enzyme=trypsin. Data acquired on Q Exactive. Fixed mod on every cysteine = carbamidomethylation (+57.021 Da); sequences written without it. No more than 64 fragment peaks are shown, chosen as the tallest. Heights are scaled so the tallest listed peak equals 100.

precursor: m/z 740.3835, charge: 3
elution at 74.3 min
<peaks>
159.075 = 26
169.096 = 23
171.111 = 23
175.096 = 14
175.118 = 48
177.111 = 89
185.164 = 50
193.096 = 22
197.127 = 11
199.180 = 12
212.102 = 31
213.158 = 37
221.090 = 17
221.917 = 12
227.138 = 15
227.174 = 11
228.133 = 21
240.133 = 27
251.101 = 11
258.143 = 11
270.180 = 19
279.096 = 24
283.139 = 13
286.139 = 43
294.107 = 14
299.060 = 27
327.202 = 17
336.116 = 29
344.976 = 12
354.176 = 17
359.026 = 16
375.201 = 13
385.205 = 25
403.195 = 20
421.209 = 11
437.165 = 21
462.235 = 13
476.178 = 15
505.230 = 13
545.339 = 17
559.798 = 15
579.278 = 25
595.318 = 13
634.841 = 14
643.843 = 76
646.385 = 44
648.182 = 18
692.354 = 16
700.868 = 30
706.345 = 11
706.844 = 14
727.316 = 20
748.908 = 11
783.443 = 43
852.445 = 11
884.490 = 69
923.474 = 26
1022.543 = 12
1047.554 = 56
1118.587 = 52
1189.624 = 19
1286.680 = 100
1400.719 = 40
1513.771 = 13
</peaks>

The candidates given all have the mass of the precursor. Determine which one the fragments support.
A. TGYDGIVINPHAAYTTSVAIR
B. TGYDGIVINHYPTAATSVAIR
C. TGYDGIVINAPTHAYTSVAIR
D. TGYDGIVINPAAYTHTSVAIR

Result: D, TGYDGIVINPAAYTHTSVAIR. Matched b and y ions stand at 12 for A, 10 for B, 12 for C and 16 for D.

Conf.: 99%
Peak assignments: {"175.118": "y1 +R", "545.339": "y5", "646.385": "y6 +T", "783.443": "y7 +H", "884.490": "y8 +T", "1047.554": "y9 +Y", "1118.587": "y10 +A", "559.798": "y10 2+", "1189.624": "y11 +A", "595.318": "y11 2+", "1286.680": "y12 +P", "643.843": "y12 2+", "1400.719": "y13 +N", "700.868": "y13 2+", "159.075": "b2 +TG", "437.165": "b4 +YD", "634.841": "y12-H2O 2+", "692.354": "y13-NH3 2+", "476.178": "b5-H2O", "169.096": "internal PA", "171.111": "internal GI", "185.164": "internal IV-CO", "193.096": "internal GY-CO", "212.102": "internal NP", "213.158": "internal IV", "221.090": "internal GY", "228.133": "internal IN", "240.133": "internal PAA", "251.101": "internal YD-CO", "258.143": "internal SVA", "270.180": "internal GIV", "279.096": "internal YD", "283.139": "internal NPA", "286.139": "internal DGI", "327.202": "internal VIN", "336.116": "internal GYD", "354.176": "internal NPAA", "385.205": "internal DGIV", "403.195": "internal PAAY"}